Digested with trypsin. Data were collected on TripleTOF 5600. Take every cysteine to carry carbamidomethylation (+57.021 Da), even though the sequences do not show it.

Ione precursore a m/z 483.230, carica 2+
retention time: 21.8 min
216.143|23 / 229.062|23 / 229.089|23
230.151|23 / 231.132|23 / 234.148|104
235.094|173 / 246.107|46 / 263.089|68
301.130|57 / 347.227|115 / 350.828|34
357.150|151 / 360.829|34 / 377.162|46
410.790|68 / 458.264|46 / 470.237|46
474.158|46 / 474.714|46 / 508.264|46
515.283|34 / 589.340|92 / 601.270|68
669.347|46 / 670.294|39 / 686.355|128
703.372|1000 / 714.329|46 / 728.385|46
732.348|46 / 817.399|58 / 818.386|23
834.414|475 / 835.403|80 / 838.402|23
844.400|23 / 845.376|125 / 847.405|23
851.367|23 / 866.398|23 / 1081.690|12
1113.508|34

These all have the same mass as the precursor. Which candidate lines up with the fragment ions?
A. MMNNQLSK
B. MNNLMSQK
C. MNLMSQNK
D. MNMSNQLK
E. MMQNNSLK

The answer is MMNNQLSK, option A. In terms of matched b and y ions, the counts are 6 for A, 1 for B, 1 for C, 2 for D and 4 for E.

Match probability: 99%
Ion assignments: y2 (234.148), y3 (347.227), y5 (589.340), y6 (703.372), y7 (834.414), b2 (263.089), y4-17 (458.264), y6-17 (686.355), y7-17 (817.399), a2 (235.094), prec-17^2+ (474.714), internal NNQ (357.150), internal NNQL (470.237)